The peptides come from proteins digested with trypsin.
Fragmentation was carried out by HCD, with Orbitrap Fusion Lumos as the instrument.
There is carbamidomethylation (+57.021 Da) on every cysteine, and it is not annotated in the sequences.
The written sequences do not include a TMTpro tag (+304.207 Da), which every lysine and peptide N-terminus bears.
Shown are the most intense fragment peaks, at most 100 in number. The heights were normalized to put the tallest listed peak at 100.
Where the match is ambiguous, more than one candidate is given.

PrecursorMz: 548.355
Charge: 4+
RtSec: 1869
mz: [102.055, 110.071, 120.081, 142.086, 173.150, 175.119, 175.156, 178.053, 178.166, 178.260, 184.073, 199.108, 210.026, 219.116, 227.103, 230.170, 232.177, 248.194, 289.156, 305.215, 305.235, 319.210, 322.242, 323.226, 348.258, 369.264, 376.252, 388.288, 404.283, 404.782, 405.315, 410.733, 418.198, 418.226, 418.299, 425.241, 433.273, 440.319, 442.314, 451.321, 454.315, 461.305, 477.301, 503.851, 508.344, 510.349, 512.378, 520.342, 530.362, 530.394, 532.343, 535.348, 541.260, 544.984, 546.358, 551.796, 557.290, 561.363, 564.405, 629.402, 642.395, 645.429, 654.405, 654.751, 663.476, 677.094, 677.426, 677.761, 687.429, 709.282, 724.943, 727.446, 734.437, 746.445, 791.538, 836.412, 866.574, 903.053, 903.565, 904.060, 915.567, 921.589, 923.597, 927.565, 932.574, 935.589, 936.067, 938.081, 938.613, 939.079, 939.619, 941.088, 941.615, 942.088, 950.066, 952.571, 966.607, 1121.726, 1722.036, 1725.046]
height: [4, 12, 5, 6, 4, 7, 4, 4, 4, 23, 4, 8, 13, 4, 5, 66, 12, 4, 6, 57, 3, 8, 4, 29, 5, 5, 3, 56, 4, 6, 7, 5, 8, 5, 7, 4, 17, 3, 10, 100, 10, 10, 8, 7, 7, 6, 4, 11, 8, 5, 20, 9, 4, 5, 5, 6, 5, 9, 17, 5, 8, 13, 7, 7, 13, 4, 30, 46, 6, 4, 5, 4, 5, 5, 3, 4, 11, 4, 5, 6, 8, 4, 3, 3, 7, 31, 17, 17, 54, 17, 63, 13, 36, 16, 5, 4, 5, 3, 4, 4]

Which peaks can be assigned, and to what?
451.321 -> y1 | 305.215 -> intact tag | 442.314 -> y2++ | 454.315 -> b3++ | 561.363 -> b5++ | 535.348 -> y4++ | 642.395 -> y6++ | 503.851 -> b4++ | 404.782 -> b2++ | 369.264 -> b1++ | 727.446 -> y8++ | 1121.726 -> b5

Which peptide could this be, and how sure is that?
KAVVDADKK
P(correct): 0.99

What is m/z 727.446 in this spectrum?
You are looking at y8++ at m/z 727.446, which corresponds to the last 8 residues (AVVDADKK), charge 2+.

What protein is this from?
Probable ATP-dependent RNA helicase DDX46 (Ddx46, Q569Z5), residues 272 to 280.

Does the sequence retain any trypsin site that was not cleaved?
2, after K1 and K8.

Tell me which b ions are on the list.
b1, b2, b3, b4 and b5.